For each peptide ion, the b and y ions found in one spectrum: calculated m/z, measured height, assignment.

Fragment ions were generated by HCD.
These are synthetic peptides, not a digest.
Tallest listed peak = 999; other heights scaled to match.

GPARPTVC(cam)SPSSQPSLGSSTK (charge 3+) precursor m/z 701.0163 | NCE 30
147.113 20 y1
155.081 40 b2
226.119 30 b3
335.193 10 y3
340.198 10 b7++
382.220 60 b4
388.711 180 y8++
420.213 70 b8++
422.225 30 y4
463.729 130 b9++
479.246 130 y5
512.256 50 b10++
555.772 60 b11++
588.299 180 y12++
592.330 70 y6
599.288 50 b12++
631.815 40 y13++
663.317 70 b13++
679.389 220 b7
776.415 999 y8
839.419 130 b8
840.412 60 b17++
904.473 40 y9
926.451 420 b9
927.444 230 b19++
938.465 20 y18++
991.505 120 y10
1078.537 110 y11
1110.536 40 b11
1175.590 160 y12
1197.568 50 b12
1262.622 40 y13
1325.627 50 b13

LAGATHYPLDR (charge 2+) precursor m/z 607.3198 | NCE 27
175.119 280 y1
185.128 110 b2
242.150 170 b3
290.146 20 y2
313.187 100 b4
400.706 200 y6++
403.230 20 y3
414.235 60 b5
451.230 290 y7++
486.749 130 y8++
500.283 729 y4
515.259 999 y9++
520.264 20 b10++
550.778 719 y10++
551.294 390 b6
663.346 579 y5
714.357 360 b7
800.405 519 y6
901.453 340 y7
924.494 20 b9
972.490 50 y8
1029.511 300 y9
1039.521 170 b10
1100.548 50 y10

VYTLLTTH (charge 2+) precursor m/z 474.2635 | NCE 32
156.077 999 y1
257.124 629 y2
263.139 310 b2
358.172 569 y3
364.187 120 b3
471.256 569 y4
584.340 310 y5
685.388 739 y6
848.451 150 y7

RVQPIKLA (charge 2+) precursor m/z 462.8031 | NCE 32
203.139 270 y2
241.148 30 b4++
256.177 40 b2
331.234 120 y3
384.235 669 b3
418.279 539 b7++
481.288 40 b4
541.371 20 y5
594.372 999 b5
722.467 839 b6

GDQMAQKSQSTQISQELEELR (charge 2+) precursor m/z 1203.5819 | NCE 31
173.056 40 b2
175.119 320 y1
288.203 350 y2
301.114 619 b3
417.246 200 y3
432.155 280 b4
503.192 609 b5
546.288 220 y4
631.250 300 b6
659.372 250 y5
759.345 110 b7
788.415 210 y6
846.377 260 b8
888.460 310 y15++
916.473 190 y7
952.490 90 y16++
974.436 200 b9
988.008 230 y17++
1003.505 999 y8
1053.528 120 y18++
1061.468 90 b10
1116.589 370 y9
1244.648 240 y10
1345.696 330 y11
1403.658 120 b13
1432.728 470 y12
1560.786 310 y13
1647.818 719 y14
1775.913 210 y15